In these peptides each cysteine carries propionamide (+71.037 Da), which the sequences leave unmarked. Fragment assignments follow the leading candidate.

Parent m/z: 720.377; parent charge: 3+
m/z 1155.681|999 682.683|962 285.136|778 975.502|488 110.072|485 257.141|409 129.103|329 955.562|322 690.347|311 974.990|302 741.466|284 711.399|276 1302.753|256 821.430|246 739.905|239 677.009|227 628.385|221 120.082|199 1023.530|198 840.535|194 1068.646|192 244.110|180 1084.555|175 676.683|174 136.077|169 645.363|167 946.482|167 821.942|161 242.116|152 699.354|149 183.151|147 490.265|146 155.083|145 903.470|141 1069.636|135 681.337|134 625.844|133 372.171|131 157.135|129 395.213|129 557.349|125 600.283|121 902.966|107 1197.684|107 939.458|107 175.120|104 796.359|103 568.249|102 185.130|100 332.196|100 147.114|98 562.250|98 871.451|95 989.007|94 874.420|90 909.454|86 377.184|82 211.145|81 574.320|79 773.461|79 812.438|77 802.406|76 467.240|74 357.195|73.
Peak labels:
m/z 147.11: y1
m/z 332.20: y3
m/z 574.32: y5
m/z 645.36: y6
m/z 773.46: y7
m/z 625.84: y11 2+
m/z 739.91: y13 2+
m/z 821.43: y14 2+
m/z 902.97: y15 2+
m/z 946.48: y16 2+
m/z 974.99: y17 2+
m/z 1023.53: y18 2+
m/z 682.68: y18 3+
m/z 211.15: b2
m/z 681.34: b6
m/z 909.45: b8
m/z 129.10: y1-H2O
m/z 812.44: y14-H2O 2+
m/z 183.15: a2
m/z 242.12: int(PGS)
m/z 377.18: int(FQT)
m/z 568.25: int(PGSYY)
m/z 120.08: imm(F)
m/z 136.08: imm(Y)
m/z 903.47: y15 2+ iso1
Rank 1: IPGSYYLDFQTTKAIENAK, very high, 99%
Theoretical neutral mass: 2158.0946 Da; Intensity explained: 35%; Backbone bonds with an ion: 12 of 18; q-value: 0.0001; Observed mass: 2158.109 Da; Order taken from the database: L7-D8, F9-T12, I15-E16, N17-A18

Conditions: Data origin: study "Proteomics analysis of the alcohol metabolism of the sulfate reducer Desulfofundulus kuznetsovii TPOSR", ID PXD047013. The material is from Desulfofundulus sp. TPOSR. Sample details: strain: TPOSR (DSM 110707); genome: GCF_011393055.1; material: cells; treatment: lactate (20 mM) as electron donor; time: mid-exponential phase. Digestion protease: trypsin. Instrument and fragmentation method: Orbitrap Exploris 480, HCD.